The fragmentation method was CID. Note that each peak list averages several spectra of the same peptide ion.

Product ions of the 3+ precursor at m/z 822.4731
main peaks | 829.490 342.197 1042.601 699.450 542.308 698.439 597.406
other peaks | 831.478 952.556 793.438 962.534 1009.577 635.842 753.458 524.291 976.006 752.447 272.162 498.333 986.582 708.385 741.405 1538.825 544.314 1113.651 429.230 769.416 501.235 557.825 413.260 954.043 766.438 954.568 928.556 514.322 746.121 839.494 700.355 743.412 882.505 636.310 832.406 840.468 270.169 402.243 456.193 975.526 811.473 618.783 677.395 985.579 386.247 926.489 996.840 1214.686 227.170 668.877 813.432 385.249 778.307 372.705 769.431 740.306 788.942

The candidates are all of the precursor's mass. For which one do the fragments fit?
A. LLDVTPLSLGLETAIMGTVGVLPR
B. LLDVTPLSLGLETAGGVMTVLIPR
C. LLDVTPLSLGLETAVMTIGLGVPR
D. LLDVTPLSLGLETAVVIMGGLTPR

Pick B, LLDVTPLSLGLETAGGVMTVLIPR.

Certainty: secure, 99%
Peak labels: 272.162 (y2), 385.249 (y3), 498.333 (y4), 597.406 (y5), 698.439 (y6), 829.490 (y7), 928.556 (y8), 985.579 (y9), 1042.601 (y10), 1113.651 (y11), 1214.686 (y12), 962.534 (y19++), 227.170 (b2), 342.197 (b3), 542.308 (b5), 752.447 (b7), 839.494 (b8), 952.556 (b9), 1009.577 (b10), 811.473 (y7-H2O), 954.043 (y19-NH3++), 524.291 (b5-H2O), 514.322 (a5), 429.230 (int. LDVT)